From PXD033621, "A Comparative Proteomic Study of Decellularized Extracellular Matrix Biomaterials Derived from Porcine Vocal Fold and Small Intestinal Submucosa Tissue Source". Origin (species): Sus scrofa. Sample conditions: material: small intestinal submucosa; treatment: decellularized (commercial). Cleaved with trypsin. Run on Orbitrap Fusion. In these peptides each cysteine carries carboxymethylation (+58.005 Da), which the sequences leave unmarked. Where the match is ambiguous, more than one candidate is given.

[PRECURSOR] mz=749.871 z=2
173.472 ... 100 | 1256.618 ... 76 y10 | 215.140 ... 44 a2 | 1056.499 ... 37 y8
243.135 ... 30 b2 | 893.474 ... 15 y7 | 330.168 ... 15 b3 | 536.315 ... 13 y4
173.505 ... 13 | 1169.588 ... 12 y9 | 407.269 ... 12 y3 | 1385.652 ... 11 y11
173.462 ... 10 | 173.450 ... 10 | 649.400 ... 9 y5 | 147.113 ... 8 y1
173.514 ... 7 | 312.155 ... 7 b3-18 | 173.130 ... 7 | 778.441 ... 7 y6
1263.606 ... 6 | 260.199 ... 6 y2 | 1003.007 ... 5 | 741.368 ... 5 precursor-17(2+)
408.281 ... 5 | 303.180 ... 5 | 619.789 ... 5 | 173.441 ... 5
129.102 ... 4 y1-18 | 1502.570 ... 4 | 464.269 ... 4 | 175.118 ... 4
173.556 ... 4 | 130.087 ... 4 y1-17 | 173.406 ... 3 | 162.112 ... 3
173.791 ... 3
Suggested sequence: IESLM(+31.99)DEIEFLK - 90%
Formula: C66H107N13O24S; Calculated mass: 1497.7273 Da; Cleavages seen: 11 of 11; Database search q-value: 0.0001; Measured neutral mass: 1497.727 Da